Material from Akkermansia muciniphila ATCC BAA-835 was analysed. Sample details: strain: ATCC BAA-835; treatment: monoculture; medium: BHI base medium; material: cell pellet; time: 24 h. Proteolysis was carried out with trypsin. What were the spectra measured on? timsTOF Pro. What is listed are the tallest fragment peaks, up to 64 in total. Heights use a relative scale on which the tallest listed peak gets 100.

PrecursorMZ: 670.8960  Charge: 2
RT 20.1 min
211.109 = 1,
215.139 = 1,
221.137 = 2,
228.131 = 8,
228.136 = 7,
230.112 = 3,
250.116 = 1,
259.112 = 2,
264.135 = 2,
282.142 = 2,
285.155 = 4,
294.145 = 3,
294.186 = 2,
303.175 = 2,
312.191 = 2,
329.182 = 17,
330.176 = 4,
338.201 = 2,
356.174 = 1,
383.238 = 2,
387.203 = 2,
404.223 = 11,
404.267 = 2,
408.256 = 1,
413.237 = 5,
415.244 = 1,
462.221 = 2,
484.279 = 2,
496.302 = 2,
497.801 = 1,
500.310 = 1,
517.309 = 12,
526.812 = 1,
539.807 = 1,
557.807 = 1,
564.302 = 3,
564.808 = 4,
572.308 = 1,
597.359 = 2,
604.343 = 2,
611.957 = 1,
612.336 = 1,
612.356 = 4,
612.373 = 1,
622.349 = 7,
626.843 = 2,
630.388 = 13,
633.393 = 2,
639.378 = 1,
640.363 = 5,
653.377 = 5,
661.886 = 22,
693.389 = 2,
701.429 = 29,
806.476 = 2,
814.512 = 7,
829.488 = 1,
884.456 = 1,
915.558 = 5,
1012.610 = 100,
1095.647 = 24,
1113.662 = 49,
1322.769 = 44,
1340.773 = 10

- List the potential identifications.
  VQTPTLAILTQR
Probability correct: 99%

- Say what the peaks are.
  b(2)-NH3 = 211.109, int. TL = 215.139, b(2) = 228.136, int. QT = 230.112, y(2) = 303.175, int. PTL = 312.191, b(3) = 329.182, y(3)-NH3 = 387.203, y(3) = 404.223, int. TPTL = 413.237, y(9)-H2O^2+ = 497.801, y(4) = 517.309, y(11)-H2O^2+ = 612.356, y(5)-H2O = 612.373, b(6)-H2O = 622.349, y(5) = 630.388, b(6) = 640.363, precursor-H2O^2+ = 661.886, b(7)-H2O = 693.389, y(6) = 701.429, b(8)-H2O = 806.476, y(7) = 814.512, y(8) = 915.558, y(9) = 1012.610, y(10)-H2O = 1095.647, y(10) = 1113.662

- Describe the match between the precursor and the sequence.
  The mass error is -3.7 ppm, as the calculated m/z is 670.8985.